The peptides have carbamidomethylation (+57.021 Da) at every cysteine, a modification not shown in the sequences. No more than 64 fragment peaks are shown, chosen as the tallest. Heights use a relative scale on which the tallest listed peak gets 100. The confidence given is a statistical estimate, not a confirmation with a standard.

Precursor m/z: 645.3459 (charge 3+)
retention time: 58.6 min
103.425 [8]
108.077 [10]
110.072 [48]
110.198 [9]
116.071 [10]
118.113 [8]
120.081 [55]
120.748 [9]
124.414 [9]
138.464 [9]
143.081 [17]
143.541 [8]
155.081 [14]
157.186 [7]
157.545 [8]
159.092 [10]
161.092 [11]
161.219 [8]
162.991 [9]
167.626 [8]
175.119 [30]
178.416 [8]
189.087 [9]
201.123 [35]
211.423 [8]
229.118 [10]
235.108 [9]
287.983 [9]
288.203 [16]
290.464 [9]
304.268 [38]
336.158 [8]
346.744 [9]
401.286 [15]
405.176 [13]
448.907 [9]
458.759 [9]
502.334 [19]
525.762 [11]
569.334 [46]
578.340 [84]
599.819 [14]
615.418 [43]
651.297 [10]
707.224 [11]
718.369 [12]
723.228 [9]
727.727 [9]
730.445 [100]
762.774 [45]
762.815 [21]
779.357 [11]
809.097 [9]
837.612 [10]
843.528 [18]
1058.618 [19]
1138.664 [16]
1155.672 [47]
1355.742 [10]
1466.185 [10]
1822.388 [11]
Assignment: STFSLDQPGGTLDLTLIR
Reliability: 99%
Close rivals: none in contention
Precursor error: +0.1 ppm; Matched intensity: 56%; Cleavages seen: 12 of 17; From protein: Transcription intermediary factor 1-beta (TRIM28, Q13263); Species: Homo sapiens; Precursor neutral mass: 1933.016 Da; Order taken from the database: S1-T2, S4-D6, G9-T11
Fragment assignments:
mz,ion
120.081,imm F
155.081,internal PG
161.092,a2
175.119,y1
189.087,b2
201.123,internal SL
229.118,internal LD
235.108,internal FS
288.203,y2
336.158,b3
401.286,y3
405.176,b4-H2O
502.334,y4
569.334,y11-H2O(2+)
578.340,y11(2+)
615.418,y5
651.297,b6
730.445,y6
779.357,b7
843.528,y7
1058.618,y10
1155.672,y11

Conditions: Sampled organism(s): Homo sapiens. Recorded for this sample: strain: U2OS; material: cells; extract: SUMO-modified peptides enriched; method: Q Exactive HF, fractionated; fraction: fraction 6. Acquired with HCD fragmentation.